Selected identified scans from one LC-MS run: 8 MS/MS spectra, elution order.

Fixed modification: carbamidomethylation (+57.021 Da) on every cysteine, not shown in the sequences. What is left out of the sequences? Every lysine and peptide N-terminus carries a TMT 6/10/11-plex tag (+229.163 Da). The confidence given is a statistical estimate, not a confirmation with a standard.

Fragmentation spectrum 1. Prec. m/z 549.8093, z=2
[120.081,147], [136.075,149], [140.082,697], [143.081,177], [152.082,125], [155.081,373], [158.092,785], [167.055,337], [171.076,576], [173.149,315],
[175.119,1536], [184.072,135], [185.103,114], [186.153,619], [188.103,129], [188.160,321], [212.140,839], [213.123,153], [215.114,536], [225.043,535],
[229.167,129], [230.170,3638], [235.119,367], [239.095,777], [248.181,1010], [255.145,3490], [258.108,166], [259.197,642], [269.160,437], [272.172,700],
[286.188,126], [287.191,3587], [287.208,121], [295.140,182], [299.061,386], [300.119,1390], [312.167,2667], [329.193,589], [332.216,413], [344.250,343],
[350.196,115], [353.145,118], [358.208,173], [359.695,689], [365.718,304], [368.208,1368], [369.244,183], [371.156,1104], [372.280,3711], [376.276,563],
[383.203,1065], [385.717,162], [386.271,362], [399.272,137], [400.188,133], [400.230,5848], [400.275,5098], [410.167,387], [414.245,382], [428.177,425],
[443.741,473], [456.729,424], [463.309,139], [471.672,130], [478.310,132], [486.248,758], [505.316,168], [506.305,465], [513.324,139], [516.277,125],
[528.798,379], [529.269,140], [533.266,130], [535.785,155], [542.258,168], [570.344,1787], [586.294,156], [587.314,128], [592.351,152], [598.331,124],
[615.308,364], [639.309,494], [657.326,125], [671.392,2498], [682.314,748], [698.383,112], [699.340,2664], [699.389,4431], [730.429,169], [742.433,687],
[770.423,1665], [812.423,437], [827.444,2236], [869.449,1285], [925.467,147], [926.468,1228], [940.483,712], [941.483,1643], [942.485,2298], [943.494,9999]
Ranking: {"GLP(ox)GEAGPR": "fairly confident, 90%"}
Chemical formula: C44[13C]4H80N13[15N]O15
Taxon: Homo sapiens
Observed mass: 1097.604 Da
Order taken from the database: none
Ions assigned:
- y4, 400.230
- b2, 400.275
- b5, 699.389
- a2, 372.280
- cleaved tag, 230.170
- b1, 287.191
- y2-NH3, 255.145
- y3-NH3, 312.167
- y7, 699.340
- a5, 671.392
- b7, 827.444
- b4, 570.344
- b6, 770.423
- y1, 175.119
- int(P(ox)GE), 300.119
- int(P(ox)GEA), 371.156
- y4-NH3, 383.203
- y1-NH3, 158.092
- y7-NH3, 682.314
- y2, 272.172
- a6, 742.433
- a1, 259.197
- y3, 329.193
- int(P(ox)G), 171.076
- y8, 812.423
- int(P(ox)GEAG), 428.177
- int(GP), 155.081
- int(P(ox)G-CO), 143.081
- int(GEA), 258.108
- y6, 586.294
- y5, 529.269
- b3, 513.324

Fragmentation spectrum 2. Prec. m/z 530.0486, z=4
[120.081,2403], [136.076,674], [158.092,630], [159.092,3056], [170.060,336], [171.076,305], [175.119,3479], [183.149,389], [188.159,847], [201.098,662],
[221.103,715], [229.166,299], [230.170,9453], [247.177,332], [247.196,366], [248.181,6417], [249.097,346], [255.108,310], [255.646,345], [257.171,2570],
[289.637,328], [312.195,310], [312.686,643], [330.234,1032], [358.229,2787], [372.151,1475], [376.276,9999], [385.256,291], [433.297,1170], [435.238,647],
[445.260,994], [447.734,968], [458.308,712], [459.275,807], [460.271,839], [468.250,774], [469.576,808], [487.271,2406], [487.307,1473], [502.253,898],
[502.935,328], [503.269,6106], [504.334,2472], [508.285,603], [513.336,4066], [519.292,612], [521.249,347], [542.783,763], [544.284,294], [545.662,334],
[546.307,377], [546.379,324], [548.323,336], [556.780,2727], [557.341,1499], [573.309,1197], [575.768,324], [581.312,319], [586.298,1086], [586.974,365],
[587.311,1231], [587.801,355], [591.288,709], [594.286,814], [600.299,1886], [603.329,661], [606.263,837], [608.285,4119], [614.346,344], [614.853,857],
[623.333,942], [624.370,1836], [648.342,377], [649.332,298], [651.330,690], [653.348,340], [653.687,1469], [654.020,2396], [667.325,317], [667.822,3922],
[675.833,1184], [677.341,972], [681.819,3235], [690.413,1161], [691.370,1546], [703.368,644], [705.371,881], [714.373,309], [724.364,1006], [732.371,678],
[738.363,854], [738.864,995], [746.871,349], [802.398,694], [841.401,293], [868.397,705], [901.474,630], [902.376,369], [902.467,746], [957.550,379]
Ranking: {"QSTGERDGRPLWQK as its M+1 isotope": "confident, 99%"}
Chemical formula: C86[13C]8H152N26[15N]2O27
Taxon: Homo sapiens
Observed mass: 2116.165 Da (M+1 peak)
Order taken from the database: G8-L11
Ions assigned:
- y1, 376.276
- cleaved tag, 230.170
- imm. W, 159.092
- b1, 358.229
- y2, 504.334
- b9-NH3^2, 600.299
- y7^2, 557.341
- y2-NH3, 487.307
- y3, 690.413
- b4-NH3, 586.298
- a1, 330.234
- b2, 445.260
- b7^2, 502.253
- b11-NH3^2, 705.371
- y8^2, 614.853
- b5, 732.371
- b4, 603.329
- b3, 546.307
- b10-H2O^2, 648.342

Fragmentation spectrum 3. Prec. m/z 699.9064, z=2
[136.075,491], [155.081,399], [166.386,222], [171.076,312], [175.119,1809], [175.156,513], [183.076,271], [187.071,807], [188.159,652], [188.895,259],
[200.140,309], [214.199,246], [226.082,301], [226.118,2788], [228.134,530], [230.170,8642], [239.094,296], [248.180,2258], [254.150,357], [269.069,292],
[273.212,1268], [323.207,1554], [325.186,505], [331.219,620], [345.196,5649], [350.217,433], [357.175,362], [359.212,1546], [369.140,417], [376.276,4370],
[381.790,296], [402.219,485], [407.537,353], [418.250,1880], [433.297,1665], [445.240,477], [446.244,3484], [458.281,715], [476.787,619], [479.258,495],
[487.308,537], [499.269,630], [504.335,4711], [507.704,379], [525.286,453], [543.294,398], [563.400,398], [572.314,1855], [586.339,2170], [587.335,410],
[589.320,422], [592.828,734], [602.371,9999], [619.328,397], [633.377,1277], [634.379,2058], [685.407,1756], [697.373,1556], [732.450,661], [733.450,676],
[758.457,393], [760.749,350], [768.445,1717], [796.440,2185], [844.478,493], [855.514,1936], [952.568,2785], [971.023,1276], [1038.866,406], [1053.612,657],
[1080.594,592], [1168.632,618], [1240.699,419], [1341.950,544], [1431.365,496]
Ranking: {"DTPPGVPEK as its M+1 isotope": "confident, 99%"}
Chemical formula: C57[13C]8H106N12[15N]2O19
Taxon: Homo sapiens
Observed mass: 1397.798 Da (M+1 peak)
Order taken from the database: P7-E8
Ions assigned:
- y3, 602.371
- cleaved tag, 230.170
- b1, 345.196
- y1, 376.276
- b2, 446.244
- y7, 952.568
- b6, 796.440
- y6, 855.514
- a2, 418.250
- a6, 768.445
- b5, 697.373
- y8, 1053.612
- y7^2, 476.787
- y2-H2O, 487.308
- b3-H2O, 525.286
- b3, 543.294
- y5, 758.457
- int(PGV), 254.150

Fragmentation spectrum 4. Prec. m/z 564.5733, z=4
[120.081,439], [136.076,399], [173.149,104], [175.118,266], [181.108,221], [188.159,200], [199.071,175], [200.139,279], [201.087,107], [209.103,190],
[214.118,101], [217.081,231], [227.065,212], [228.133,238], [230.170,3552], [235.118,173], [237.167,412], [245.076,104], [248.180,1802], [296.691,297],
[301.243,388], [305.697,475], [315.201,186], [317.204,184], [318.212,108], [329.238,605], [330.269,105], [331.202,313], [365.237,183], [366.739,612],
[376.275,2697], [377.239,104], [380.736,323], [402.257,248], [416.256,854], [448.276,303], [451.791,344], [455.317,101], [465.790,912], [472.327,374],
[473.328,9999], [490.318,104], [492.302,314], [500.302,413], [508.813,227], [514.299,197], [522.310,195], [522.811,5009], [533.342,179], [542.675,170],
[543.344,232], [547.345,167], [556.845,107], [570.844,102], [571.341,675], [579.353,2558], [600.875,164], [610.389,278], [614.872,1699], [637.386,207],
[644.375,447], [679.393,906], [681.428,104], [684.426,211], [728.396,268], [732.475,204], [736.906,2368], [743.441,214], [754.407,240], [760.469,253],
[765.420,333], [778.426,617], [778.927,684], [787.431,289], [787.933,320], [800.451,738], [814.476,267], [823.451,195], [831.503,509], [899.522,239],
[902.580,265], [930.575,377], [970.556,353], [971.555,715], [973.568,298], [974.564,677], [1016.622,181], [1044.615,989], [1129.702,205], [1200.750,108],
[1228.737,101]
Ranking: {"RFQVAVNLAEDTAHPK as its M+1 isotope": "confident, 99%"}
Chemical formula: C95[13C]8H166N26[15N]2O28
Taxon: Homo sapiens
Observed mass: 2254.264 Da (M+1 peak)
Order taken from the database: R1-F2
Ions assigned:
- y2, 473.328
- b7^2, 522.811
- cleaved tag, 230.170
- y1, 376.275
- b8^2, 579.353
- b11^2, 736.906
- b9^2, 614.872
- b7, 1044.615
- b6^2, 465.790
- b10^2, 679.393
- b5^2, 416.256
- b12-H2O^2 M+1, 778.927
- b8-NH3^2 M+1, 571.341
- b12-H2O^2, 778.426
- b5, 831.503
- y3^2, 305.697
- b3-NH3, 644.375
- imm. F, 120.081
- y2^2, 237.167
- b6, 930.575
- b4^2, 380.736
- b12^2 M+1, 787.933
- b3^2, 331.202
- b12^2, 787.431
- int(QV-CO), 200.139
- y3, 610.389
- b11-NH3^2, 728.396
- b5-NH3, 814.476
- a6, 902.580
- b4, 760.469
- int(QV), 228.133
- int(DT), 217.081
- int(AH-CO), 181.108
- b4-NH3, 743.441
- int(ED-H2O), 227.065
- a4, 732.475
- b7-NH3^2, 514.299
- int(AH), 209.103
- a7, 1016.622
- b2, 533.342
- int(DT-H2O), 199.071
- int(HP), 235.118
- int(AE), 201.087
- int(ED), 245.076
- y4, 681.428
- b8-NH3^2, 570.844
- int(VN), 214.118
- y2-H2O, 455.317
- b9, 1228.737

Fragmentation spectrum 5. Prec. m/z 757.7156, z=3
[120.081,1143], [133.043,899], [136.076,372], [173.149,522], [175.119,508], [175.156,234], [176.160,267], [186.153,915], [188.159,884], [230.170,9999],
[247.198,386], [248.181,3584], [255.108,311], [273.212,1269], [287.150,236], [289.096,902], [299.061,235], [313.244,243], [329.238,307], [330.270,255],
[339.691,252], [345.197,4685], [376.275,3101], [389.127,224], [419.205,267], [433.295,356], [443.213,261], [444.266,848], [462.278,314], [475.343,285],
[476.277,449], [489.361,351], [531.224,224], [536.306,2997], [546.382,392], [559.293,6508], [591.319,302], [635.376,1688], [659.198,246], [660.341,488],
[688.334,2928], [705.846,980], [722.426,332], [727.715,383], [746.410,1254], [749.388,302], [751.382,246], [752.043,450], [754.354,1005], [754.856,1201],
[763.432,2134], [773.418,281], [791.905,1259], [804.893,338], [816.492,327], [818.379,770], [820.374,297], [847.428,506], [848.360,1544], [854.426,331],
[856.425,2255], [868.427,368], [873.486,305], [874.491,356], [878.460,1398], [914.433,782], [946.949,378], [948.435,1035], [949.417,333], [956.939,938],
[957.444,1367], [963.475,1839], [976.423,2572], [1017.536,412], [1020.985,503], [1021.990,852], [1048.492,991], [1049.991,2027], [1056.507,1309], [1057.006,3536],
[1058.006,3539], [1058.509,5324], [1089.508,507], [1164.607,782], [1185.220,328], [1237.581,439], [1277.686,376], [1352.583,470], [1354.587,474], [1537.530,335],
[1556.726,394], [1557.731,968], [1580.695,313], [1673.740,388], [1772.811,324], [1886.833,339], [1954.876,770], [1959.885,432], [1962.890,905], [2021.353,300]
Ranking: {"DVDECQLFRDQVCK as its M+1 isotope": "confident, 99%"}
Chemical formula: C90[13C]8H158N24[15N]2O31S2
Taxon: Homo sapiens
Observed mass: 2270.125 Da (M+1 peak)
Order taken from the database: F8-R9
Ions assigned:
- cleaved tag, 230.170
- b3, 559.293
- b1, 345.197
- y1, 376.275
- y2, 536.306
- b4, 688.334
- b6, 976.423
- y11^2, 856.425
- y4, 763.432
- y13^2, 963.475
- y3, 635.376
- b5, 848.360
- y5, 878.460
- y10^2, 791.905
- y4-NH3, 746.410
- b10^2 M+1, 754.856
- imm. F, 120.081
- a6, 948.435
- b10^2, 754.354
- int(CQ), 289.096
- imm. C(cam), 133.043
- b2, 444.266
- y7-NH3, 1164.607
- b11^2, 818.379
- b7, 1089.508
- y11-H2O^2, 847.428
- a4, 660.341
- y6-NH3, 1017.536
- y8-NH3, 1277.686
- y7^2, 591.319
- a5, 820.374
- int(FRD), 419.205
- parent-H2O^3, 751.382
- int(ECQL), 531.224

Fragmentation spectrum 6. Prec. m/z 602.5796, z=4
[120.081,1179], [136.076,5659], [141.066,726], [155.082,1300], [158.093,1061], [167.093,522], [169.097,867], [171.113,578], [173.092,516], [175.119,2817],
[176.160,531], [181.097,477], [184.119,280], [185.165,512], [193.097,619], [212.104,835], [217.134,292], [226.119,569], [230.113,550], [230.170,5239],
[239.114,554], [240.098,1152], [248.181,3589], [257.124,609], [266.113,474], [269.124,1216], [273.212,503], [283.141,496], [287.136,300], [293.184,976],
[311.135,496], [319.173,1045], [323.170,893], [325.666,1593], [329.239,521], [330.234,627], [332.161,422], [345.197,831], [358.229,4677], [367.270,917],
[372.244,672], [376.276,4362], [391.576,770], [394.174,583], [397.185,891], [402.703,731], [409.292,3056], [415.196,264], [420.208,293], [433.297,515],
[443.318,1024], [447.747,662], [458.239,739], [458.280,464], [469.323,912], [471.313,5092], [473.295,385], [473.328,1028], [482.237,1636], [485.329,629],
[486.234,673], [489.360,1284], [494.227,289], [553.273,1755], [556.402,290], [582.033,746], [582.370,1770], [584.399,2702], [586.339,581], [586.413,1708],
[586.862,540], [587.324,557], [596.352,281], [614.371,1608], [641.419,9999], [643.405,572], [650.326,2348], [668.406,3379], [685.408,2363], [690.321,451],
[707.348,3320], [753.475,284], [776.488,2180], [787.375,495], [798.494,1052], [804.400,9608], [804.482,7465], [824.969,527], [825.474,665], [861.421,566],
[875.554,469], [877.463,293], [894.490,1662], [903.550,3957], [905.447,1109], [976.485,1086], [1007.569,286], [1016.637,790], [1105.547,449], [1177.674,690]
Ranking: {"QIIGYVIGTQQATPGPAYSGR as its M+1 isotope": "fairly confident, 95%"}
Chemical formula: C105[13C]4H173N28[15N]O32
Taxon: Homo sapiens
Observed mass: 2406.289 Da (M+1 peak)
Order taken from the database: G8-Q11, S19-G20
Ions assigned:
- b4, 641.419
- y8, 804.400
- b5, 804.482
- imm. Y, 136.076
- cleaved tag, 230.170
- b2, 471.313
- b1, 358.229
- b6, 903.550
- y7, 707.348
- y1, 175.119
- b3, 584.399
- y6, 650.326
- a5, 776.488
- y5, 553.273
- y4, 482.237
- y6^2, 325.666
- int(PG), 155.082
- int(GTQ-H2O), 269.124
- y9, 905.447
- y10, 976.485
- y1-NH3, 158.093
- y3, 319.173
- a2, 443.318
- int(PGPA), 323.170
- int(PA), 169.097
- int(TQ-H2O), 212.104
- b7, 1016.637
- y8^2, 402.703
- int(PGPAY), 486.234
- a1, 330.234
- int(QQ), 257.124
- int(IG), 171.113
- int(GPA), 226.119
- int(TQ), 230.113
- int(AT), 173.092
- y8-NH3, 787.375
- a6, 875.554
- y7-NH3, 690.321
- int(PAY), 332.161
- int(GTQ), 287.136
- a3, 556.402
- int(GTQQ), 415.196

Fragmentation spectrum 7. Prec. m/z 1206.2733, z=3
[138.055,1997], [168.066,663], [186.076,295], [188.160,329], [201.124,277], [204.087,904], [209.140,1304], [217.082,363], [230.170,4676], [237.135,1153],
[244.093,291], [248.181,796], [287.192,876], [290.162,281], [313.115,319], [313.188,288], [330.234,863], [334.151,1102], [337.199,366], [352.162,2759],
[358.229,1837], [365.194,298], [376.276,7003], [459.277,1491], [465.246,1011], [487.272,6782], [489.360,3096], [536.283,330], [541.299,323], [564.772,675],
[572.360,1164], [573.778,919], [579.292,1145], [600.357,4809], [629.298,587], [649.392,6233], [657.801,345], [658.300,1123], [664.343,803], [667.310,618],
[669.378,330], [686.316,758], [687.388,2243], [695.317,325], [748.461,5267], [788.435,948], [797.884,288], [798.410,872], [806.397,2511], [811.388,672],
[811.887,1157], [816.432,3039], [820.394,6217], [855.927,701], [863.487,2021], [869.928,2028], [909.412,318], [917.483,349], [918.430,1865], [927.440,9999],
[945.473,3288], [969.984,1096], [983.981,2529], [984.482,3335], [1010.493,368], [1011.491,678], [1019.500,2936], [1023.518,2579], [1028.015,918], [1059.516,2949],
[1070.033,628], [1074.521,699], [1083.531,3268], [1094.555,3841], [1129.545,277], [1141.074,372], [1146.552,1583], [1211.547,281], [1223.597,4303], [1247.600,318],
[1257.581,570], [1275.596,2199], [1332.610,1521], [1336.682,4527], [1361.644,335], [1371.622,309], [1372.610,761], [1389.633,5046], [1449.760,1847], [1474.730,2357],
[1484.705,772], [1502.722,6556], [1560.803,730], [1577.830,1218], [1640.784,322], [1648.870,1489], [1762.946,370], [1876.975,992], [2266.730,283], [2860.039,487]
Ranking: {"GAEISEENSEGGLHVDLAQIIEACDVCLK as its M+2 isotope": "confident, 99%"}
Chemical formula: C147[13C]8H254N38[15N]2O54S2
Taxon: Homo sapiens
Observed mass: 3615.798 Da (M+2 peak)
Order taken from the database: none
Ions assigned:
- b16^2, 927.440
- y1, 376.276
- b3, 487.272
- b13, 1502.722
- y3, 649.392
- b14^2, 820.394
- y4, 748.461
- b12, 1389.633
- b4, 600.357
- cleaved tag, 230.170
- y9, 1336.682
- y8, 1223.597
- y7, 1094.555
- b17^2 M+1, 984.482
- b7, 945.473
- b19^2, 1083.531
- y2, 489.360
- b6, 816.432
- b8, 1059.516
- b18^2, 1019.500
- int(HVD), 352.162
- y6, 1023.518
- b17^2, 983.981
- a13, 1474.730
- b5, 687.388
- b10, 1275.596
- b15^2, 869.928
- y5, 863.487
- b16-H2O^2, 918.430
- y10, 1449.760
- b2, 358.229
- b9, 1146.552
- b11, 1332.610
- a3, 459.277
- y12, 1648.870
- int(HV-CO), 209.140
- y11, 1577.830
- a4, 572.360
- b14-NH3^2, 811.887
- int(HV), 237.135
- int(LHVD), 465.246
- y14, 1876.975
- a6, 788.435
- b1, 287.192
- a2, 330.234
- b13-H2O, 1484.705
- b12-NH3, 1372.610
- y11-NH3, 1560.803
- b19-H2O^2, 1074.521
- b14-H2O^2, 811.388
- b10-H2O, 1257.581
- b18-H2O^2, 1010.493
- int(SE), 217.082
- a7, 917.483
- a12, 1361.644
- b5-H2O, 669.378
- a10, 1247.600
- b12-H2O, 1371.622
- int(GGLH), 365.194
- int(EN), 244.093
- int(LAQ), 313.188
- int(IS), 201.124

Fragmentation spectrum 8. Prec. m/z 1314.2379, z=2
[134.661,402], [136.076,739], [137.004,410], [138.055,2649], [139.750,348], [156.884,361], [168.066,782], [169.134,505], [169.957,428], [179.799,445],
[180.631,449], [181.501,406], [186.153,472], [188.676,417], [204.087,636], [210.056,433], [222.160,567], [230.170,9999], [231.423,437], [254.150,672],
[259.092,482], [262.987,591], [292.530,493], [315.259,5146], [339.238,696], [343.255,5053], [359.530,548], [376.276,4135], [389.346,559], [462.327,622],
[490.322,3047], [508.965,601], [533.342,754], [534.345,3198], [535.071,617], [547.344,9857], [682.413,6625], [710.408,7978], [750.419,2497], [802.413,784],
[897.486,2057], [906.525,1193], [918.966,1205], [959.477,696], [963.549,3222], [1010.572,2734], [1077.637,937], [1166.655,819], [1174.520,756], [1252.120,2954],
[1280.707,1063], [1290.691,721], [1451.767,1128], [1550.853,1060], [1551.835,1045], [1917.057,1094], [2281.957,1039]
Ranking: {"IFGYPVGIVGNNGVLFSESAK as its M+1 isotope": "confident, 99%"}
Chemical formula: C117[13C]8H194N26[15N]2O33
Taxon: Homo sapiens
Observed mass: 2626.461 Da (M+1 peak)
Order taken from the database: P5-V6, I8-V9, G10-N11, G13-V14, S17-E18, S19-A20
Ions assigned:
- cleaved tag, 230.170
- b3, 547.344
- b4, 710.408
- a4, 682.413
- a1, 315.259
- b1, 343.255
- y1, 376.276
- b7, 963.549
- y3, 534.345
- b2, 490.322
- y7, 1010.572
- y5, 750.419
- y6, 897.486
- b6, 906.525
- y12, 1451.767
- y17, 1917.057
- y10, 1280.707
- y9, 1166.655
- imm. Y, 136.076
- int(PVG), 254.150
- a2, 462.327

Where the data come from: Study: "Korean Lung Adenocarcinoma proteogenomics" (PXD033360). This one is from Homo sapiens. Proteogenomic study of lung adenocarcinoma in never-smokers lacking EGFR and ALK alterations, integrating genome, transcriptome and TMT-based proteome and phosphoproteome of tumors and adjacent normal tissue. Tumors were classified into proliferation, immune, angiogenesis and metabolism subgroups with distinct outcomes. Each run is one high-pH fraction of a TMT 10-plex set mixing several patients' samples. Conditions of this sample: material: lung tissue; clinical group: never-smoker lung adenocarcinoma without EGFR or ALK alteration; extract: tryptic peptides, high-pH reversed-phase fraction, global proteome; fraction: 2. Peptides were generated by digestion with trypsin. The peptide ions were fragmented by HCD; the mass spectrometer was Q Exactive.